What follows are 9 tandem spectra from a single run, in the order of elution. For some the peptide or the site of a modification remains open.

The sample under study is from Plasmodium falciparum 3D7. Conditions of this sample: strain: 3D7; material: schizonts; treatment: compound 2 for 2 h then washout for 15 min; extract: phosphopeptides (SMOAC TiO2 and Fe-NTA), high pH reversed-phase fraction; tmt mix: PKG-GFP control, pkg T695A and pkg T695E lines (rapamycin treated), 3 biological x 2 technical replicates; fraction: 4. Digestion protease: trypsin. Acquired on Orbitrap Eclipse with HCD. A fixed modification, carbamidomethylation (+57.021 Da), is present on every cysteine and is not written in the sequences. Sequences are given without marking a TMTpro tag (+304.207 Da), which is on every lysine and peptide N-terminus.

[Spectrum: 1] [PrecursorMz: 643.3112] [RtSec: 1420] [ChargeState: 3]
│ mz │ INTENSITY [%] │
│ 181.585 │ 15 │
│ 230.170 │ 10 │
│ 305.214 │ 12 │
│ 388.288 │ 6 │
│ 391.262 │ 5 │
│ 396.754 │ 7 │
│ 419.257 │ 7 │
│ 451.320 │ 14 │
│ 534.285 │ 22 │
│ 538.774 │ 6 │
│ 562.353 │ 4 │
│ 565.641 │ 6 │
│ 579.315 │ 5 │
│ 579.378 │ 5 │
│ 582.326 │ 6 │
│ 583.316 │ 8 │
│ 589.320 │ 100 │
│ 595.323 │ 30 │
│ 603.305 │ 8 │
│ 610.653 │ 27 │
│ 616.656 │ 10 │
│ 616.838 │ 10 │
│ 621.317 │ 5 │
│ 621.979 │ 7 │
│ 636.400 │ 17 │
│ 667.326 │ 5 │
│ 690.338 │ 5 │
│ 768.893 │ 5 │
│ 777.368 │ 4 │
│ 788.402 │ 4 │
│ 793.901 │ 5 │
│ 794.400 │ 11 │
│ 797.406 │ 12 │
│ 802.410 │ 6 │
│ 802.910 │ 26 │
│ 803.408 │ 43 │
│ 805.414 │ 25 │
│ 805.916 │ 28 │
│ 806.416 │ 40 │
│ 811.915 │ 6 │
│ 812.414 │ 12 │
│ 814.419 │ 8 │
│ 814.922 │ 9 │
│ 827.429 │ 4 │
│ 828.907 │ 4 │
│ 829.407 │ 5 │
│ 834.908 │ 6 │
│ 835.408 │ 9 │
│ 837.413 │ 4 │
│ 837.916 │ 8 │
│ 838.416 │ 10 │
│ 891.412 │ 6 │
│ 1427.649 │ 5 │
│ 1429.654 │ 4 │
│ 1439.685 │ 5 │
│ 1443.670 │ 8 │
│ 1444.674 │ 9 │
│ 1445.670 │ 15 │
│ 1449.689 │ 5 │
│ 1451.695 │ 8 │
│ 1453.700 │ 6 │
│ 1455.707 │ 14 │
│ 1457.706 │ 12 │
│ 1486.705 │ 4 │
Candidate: NDSS[+79.9663]SNM[+15.9949]RGQK
Chance of being right: 50%
Lower-ranked matches: NDSSS[+79.9663]NM[+15.9949]RGQK (prob. 40%); NDS[+79.9663]SSNM[+15.9949]RGQK (prob. 5%)
Explained peaks, taking the likeliest candidate: 305.214 -> intact tag; 391.262 -> a1; 396.754 -> y4 2+; 419.257 -> b1; 451.320 -> y1; 534.285 -> b2; 562.353 -> y2-NH3; 579.378 -> y2; 603.305 -> b3-H2O; 610.653 -> p-H3PO4 3+; 621.317 -> b3; 621.979 -> p-CH4SO 3+; 636.400 -> y3; 690.338 -> b4-H3PO4; 777.368 -> b5-H3PO4; 891.412 -> b6-H3PO4; 1445.670 -> y10-CH4SO

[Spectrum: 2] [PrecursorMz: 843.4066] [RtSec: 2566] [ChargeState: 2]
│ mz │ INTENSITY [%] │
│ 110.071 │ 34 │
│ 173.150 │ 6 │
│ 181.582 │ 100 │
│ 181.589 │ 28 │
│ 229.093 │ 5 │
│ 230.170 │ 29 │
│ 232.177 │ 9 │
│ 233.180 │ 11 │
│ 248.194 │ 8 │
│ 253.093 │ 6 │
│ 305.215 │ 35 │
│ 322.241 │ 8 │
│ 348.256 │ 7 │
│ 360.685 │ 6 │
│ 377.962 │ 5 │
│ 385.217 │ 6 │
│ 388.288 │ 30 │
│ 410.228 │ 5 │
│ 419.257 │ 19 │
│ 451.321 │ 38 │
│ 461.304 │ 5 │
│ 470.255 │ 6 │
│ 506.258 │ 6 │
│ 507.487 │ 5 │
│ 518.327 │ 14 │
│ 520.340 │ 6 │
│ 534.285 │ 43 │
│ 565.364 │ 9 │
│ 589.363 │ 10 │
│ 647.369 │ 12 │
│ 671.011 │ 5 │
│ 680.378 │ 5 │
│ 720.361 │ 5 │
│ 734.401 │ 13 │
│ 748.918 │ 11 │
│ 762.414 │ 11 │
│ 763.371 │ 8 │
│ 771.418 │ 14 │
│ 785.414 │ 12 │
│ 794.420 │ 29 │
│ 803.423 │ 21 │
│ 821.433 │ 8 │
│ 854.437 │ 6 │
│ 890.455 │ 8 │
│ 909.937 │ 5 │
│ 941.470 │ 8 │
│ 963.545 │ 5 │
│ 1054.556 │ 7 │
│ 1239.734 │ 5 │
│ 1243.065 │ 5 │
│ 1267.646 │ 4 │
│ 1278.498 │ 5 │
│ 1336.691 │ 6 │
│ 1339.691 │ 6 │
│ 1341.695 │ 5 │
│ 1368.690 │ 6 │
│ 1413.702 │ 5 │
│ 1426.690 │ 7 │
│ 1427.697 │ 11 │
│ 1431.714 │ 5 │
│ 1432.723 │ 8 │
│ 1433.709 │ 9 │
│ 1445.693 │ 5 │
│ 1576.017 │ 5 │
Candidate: NDLSSSCS[+79.9663]K
Chance of being right: 75%
Lower-ranked matches: NDLSS[+79.9663]SCSK (prob. 20%)
Explained peaks, taking the likeliest candidate: 305.215 -> intact tag; 419.257 -> b1; 451.321 -> y1; 520.340 -> y2-H3PO4; 534.285 -> b2; 647.369 -> b3; 680.378 -> y3-H3PO4; 734.401 -> b4; 794.420 -> p-H3PO4 2+; 803.423 -> b5-H2O; 821.433 -> b5; 854.437 -> y5-H3PO4; 890.455 -> b6-H2O; 941.470 -> y6-H3PO4; 1054.556 -> y7-H3PO4

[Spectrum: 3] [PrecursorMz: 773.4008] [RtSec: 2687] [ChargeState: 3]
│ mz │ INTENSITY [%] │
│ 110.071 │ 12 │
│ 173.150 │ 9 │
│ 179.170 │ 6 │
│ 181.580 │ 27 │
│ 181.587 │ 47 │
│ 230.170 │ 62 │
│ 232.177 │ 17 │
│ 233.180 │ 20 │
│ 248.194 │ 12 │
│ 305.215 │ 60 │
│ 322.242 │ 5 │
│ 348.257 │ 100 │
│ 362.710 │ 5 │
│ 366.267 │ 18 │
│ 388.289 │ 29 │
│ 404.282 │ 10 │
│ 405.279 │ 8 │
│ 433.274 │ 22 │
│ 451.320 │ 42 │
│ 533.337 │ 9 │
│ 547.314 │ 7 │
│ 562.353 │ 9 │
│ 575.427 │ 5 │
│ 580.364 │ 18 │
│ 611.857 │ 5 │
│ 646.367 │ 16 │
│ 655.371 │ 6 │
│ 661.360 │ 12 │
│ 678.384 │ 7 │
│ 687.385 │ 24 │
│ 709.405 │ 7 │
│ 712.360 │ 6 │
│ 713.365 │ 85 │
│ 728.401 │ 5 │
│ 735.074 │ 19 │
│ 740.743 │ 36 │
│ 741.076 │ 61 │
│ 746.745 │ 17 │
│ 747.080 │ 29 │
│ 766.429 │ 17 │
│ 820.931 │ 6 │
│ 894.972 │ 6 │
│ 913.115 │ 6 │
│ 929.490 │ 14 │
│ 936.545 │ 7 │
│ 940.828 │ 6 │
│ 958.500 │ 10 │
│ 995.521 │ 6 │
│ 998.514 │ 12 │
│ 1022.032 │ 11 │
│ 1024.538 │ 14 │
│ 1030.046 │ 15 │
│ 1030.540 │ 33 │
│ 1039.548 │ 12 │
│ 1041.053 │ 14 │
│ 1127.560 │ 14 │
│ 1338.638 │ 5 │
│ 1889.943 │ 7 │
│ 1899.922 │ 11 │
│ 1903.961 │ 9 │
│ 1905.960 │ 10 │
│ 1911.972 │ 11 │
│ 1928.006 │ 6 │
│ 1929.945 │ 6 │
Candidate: QNNKES[+79.9663]YGEEK
Chance of being right: 99%
Explained peaks: 305.215 -> intact tag; 405.279 -> a1; 433.274 -> b1; 451.320 -> y1; 547.314 -> b2; 562.353 -> y2-H2O; 580.364 -> y2; 611.857 -> b5 2+; 646.367 -> b6-H3PO4 2+; 661.360 -> b3; 709.405 -> y3; 740.743 -> p-H3PO4 3+; 741.076 -> p-H3PO4 3+ isotope; 766.429 -> y4; 820.931 -> b9-H3PO4 2+; 929.490 -> y5; 998.514 -> y6-H3PO4; 1127.560 -> y7-H3PO4

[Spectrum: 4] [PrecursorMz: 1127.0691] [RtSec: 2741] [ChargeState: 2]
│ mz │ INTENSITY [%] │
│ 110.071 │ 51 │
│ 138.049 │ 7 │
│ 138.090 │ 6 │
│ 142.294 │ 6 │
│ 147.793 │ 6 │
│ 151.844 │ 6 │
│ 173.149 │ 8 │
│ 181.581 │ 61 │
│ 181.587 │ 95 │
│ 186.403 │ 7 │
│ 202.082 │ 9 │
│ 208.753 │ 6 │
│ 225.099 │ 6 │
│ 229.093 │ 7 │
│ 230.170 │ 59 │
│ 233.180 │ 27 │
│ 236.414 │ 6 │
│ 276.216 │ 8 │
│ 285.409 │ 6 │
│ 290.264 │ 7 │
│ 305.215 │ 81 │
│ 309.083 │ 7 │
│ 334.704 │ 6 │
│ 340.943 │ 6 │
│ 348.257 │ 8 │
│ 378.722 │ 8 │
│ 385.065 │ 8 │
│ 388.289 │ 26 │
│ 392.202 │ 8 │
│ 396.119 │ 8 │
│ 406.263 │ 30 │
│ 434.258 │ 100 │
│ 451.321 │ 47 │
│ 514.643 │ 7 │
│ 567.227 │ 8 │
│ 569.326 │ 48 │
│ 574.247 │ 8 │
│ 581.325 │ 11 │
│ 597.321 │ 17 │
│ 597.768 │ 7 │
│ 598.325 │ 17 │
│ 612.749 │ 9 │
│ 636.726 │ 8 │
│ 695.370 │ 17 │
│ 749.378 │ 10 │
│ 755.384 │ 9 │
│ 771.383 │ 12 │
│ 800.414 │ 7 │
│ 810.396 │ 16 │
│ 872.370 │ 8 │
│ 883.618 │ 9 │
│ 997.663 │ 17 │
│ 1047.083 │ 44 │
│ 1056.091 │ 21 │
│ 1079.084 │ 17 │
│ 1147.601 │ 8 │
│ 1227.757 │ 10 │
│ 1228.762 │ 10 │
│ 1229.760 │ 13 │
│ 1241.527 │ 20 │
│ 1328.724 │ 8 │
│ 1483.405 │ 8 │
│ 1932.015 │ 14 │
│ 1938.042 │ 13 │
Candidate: EYM[+15.9949]S[+79.9663]DTENKK
Chance of being right: 98%
Explained peaks: 305.215 -> intact tag; 406.263 -> a1; 434.258 -> b1; 451.321 -> y1; 569.326 -> a2; 597.321 -> b2; 883.618 -> y2; 997.663 -> y3; 1227.757 -> y5; 1228.762 -> y5 isotope; 1229.760 -> y5 2nd isotope

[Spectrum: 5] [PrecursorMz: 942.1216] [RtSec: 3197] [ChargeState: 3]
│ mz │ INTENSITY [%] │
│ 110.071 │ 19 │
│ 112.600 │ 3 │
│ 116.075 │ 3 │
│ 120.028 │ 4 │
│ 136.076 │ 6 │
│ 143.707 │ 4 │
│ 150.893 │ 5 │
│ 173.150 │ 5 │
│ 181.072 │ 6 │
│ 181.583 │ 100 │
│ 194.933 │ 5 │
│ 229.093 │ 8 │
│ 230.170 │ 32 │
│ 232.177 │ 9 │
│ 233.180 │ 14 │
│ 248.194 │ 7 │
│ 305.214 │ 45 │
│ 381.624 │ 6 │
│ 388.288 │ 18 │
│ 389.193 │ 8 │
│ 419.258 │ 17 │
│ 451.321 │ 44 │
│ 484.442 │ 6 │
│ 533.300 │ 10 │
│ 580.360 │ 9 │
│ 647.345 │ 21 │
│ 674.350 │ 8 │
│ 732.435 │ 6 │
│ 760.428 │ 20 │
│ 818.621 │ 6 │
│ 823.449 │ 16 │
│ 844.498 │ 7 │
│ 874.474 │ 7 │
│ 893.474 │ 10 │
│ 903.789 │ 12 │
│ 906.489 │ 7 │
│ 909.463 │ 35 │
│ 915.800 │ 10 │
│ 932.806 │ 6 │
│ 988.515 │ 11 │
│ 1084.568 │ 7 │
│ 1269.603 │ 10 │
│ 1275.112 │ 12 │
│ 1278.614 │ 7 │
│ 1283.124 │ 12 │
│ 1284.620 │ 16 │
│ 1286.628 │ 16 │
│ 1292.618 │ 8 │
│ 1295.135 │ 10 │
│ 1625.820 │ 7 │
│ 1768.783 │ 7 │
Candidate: NNNINNIYDRGNNT[+79.9663]NEEK
Chance of being right: 95%
Explained peaks: 136.076 -> imm. Y; 305.214 -> intact tag; 419.258 -> b1; 451.321 -> y1; 533.300 -> b2; 580.360 -> y2; 647.345 -> b3; 674.350 -> y9-H3PO4 2+; 732.435 -> a4; 760.428 -> b4; 823.449 -> y4; 874.474 -> b5; 906.489 -> y5-H3PO4; 909.463 -> p-H3PO4 3+; 988.515 -> b6; 1084.568 -> b7-NH3

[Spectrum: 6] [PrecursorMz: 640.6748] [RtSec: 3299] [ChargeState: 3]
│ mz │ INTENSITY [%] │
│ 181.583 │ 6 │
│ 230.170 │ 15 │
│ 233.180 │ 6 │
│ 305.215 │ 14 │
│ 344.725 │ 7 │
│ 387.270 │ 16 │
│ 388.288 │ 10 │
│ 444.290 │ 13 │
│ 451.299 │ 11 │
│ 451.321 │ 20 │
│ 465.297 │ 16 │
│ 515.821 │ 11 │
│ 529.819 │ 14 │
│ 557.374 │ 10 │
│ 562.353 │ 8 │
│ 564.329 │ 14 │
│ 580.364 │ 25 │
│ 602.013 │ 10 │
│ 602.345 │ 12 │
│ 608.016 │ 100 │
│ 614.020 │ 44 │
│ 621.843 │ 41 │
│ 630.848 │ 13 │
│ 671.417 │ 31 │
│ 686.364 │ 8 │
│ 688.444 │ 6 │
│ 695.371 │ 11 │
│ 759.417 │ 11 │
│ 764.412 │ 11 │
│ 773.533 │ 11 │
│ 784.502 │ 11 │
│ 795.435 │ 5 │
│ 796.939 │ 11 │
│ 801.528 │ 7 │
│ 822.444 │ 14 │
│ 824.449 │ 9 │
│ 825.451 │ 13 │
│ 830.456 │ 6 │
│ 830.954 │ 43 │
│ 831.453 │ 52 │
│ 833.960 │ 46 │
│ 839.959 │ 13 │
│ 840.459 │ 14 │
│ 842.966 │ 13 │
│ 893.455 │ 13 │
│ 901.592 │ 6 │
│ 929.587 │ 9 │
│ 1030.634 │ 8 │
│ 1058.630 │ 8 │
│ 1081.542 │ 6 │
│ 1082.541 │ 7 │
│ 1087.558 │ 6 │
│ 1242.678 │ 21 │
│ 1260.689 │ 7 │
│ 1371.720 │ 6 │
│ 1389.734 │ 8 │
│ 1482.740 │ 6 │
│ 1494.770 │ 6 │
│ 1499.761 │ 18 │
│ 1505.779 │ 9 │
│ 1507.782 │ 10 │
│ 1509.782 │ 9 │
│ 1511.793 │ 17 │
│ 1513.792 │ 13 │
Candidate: RLNLQES[+79.9663]DEK
Chance of being right: 99%
Explained peaks: 305.215 -> intact tag; 344.725 -> b3 2+; 451.321 -> y1; 465.297 -> b5 2+; 529.819 -> b6 2+; 557.374 -> b2-NH3; 562.353 -> y2-H2O; 564.329 -> b7-H3PO4 2+; 580.364 -> y2; 608.016 -> p-H3PO4 3+; 621.843 -> b8-H3PO4 2+; 671.417 -> b3-NH3; 686.364 -> b9-H3PO4 2+; 688.444 -> b3; 764.412 -> y4-H3PO4; 773.533 -> a4; 784.502 -> b4-NH3; 801.528 -> b4; 893.455 -> y5-H3PO4; 901.592 -> a5; 929.587 -> b5; 1030.634 -> a6; 1058.630 -> b6; 1242.678 -> b8-H3PO4; 1371.720 -> b9-H3PO4

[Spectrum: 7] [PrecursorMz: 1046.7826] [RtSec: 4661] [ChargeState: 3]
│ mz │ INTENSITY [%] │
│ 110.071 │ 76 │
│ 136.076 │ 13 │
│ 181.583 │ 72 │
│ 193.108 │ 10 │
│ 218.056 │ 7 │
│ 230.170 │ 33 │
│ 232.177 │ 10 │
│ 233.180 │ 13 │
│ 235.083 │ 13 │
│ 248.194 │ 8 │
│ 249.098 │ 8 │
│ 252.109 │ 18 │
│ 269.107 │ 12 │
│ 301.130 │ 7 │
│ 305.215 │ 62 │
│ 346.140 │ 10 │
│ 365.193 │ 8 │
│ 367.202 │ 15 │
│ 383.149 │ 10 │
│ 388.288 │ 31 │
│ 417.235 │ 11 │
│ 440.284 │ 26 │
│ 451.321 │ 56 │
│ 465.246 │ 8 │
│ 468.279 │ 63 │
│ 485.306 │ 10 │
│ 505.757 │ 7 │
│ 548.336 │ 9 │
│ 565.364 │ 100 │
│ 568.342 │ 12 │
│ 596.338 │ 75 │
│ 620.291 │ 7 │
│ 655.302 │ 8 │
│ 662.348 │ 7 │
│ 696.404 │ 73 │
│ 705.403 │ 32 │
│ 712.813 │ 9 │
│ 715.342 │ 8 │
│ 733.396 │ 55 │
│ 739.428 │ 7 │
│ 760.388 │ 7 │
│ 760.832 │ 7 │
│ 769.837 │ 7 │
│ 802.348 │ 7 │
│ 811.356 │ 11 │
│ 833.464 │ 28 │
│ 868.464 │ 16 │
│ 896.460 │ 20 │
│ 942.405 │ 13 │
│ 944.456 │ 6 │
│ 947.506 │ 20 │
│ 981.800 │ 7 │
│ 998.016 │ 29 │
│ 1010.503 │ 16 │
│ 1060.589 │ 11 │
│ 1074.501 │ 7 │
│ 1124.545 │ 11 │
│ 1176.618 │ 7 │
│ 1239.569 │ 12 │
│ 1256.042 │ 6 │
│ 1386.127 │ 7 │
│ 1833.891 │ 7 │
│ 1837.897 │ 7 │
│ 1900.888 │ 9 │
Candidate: YQHYNNDS[+79.9663]DNT[+79.9663]FDLNHMNK
Chance of being right: 99%
Explained peaks: 110.071 -> imm. H; 136.076 -> imm. Y; 252.109 -> int(NH); 269.107 -> int(HM); 301.130 -> int(HY); 305.215 -> intact tag; 365.193 -> int(LNH); 367.202 -> b3 2+; 383.149 -> int(NHM); 417.235 -> y4 2+; 440.284 -> a1; 451.321 -> y1; 468.279 -> b1; 505.757 -> b5 2+; 548.336 -> y2-NH3; 565.364 -> y2; 568.342 -> a2; 596.338 -> b2; 620.291 -> b7 2+; 696.404 -> y3; 705.403 -> a3; 733.396 -> b3; 760.388 -> y10-H3PO4 2+; 833.464 -> y4; 868.464 -> a4; 896.460 -> b4; 947.506 -> y5; 1010.503 -> b5; 1060.589 -> y6; 1124.545 -> b6; 1239.569 -> b7

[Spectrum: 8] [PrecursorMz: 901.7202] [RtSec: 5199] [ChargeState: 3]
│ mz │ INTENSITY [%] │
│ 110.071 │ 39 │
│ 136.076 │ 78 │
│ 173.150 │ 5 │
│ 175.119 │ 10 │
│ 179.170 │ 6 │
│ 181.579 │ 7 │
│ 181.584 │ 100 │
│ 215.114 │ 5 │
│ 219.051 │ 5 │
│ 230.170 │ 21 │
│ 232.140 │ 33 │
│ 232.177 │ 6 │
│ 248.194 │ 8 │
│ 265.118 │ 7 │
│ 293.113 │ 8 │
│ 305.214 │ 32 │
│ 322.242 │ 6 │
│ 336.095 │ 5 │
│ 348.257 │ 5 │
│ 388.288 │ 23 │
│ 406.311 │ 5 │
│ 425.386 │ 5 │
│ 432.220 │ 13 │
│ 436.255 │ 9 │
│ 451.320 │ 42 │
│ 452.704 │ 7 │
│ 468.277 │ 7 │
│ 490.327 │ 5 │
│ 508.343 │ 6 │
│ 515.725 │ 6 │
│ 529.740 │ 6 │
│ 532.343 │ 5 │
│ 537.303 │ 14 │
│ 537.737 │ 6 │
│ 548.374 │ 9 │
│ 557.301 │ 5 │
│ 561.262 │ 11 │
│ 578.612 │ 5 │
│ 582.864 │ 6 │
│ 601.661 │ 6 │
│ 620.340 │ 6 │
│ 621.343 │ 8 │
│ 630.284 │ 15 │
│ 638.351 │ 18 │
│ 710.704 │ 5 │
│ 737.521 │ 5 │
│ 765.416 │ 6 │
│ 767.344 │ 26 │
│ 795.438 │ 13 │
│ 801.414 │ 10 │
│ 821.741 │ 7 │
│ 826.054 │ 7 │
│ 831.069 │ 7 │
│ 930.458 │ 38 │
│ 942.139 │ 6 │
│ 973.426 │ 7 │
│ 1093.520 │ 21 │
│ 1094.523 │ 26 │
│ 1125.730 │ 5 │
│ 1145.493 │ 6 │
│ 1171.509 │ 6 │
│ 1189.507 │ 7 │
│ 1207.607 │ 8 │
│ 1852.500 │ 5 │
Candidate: MTTYEYILNTS[+79.9663]HHS[+79.9663]EAEGR
Chance of being right: 75%
Lower-ranked matches: MTTYEYILNT[+79.9663]SHHS[+79.9663]EAEGR (prob. 25%)
Explained peaks, taking the likeliest candidate: 110.071 -> imm. H; 136.076 -> imm. Y; 175.119 -> y1; 215.114 -> y2-NH3; 232.140 -> y2; 265.118 -> int(TY); 293.113 -> int(YE); 305.214 -> intact tag; 432.220 -> y4; 436.255 -> b1; 452.704 -> y8-H3PO4 2+; 537.303 -> b2; 561.262 -> y5; 620.340 -> b3-H2O; 630.284 -> y6-H3PO4; 638.351 -> b3; 767.344 -> y7-H3PO4; 801.414 -> b4; 930.458 -> b5; 1093.520 -> b6; 1094.523 -> b6 isotope

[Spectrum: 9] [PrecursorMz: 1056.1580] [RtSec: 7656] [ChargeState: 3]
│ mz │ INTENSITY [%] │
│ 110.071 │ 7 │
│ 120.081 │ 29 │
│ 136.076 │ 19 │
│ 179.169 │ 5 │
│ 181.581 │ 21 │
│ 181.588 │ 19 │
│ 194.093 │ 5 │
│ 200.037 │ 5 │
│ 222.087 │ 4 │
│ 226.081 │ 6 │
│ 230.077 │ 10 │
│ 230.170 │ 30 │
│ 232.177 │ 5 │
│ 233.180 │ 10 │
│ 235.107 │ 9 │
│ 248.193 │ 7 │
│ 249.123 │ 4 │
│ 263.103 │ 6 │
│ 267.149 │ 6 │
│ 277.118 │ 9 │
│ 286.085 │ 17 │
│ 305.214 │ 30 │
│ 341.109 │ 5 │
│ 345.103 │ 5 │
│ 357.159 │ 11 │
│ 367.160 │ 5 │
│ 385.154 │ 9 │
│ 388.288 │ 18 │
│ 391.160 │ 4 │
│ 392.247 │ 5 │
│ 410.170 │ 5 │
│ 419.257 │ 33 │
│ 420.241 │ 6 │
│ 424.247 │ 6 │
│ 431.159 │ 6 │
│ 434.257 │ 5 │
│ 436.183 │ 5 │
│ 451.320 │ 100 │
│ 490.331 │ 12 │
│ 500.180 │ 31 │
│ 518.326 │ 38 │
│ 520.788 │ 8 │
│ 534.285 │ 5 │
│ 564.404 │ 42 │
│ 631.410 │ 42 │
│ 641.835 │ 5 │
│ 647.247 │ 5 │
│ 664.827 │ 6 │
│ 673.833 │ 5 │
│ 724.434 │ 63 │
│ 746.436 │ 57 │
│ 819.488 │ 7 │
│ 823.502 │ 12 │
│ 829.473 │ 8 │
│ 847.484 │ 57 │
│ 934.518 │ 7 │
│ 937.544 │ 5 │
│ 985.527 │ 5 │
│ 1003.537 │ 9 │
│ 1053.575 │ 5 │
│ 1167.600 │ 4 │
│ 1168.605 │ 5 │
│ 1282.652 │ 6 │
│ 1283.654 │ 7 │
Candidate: NVIDTSS[+79.9663]M[+15.9949]VDFFENDDNVCLK
Chance of being right: 95%
Explained peaks: 120.081 -> imm. F; 230.077 -> int(ND); 235.107 -> int(DF-CO); 249.123 -> int(FE-CO); 263.103 -> int(DF); 277.118 -> int(FE); 305.214 -> intact tag; 345.103 -> int(NDD); 391.160 -> int(FEN); 410.170 -> int(DFF); 419.257 -> b1; 451.320 -> y1; 490.331 -> a2; 518.326 -> b2; 564.404 -> y2; 631.410 -> b3; 724.434 -> y3; 746.436 -> b4; 819.488 -> a5; 823.502 -> y4; 829.473 -> b5-H2O; 847.484 -> b5; 934.518 -> b6; 937.544 -> y5; 1003.537 -> b7-H3PO4; 1167.600 -> y7; 1168.605 -> y7 isotope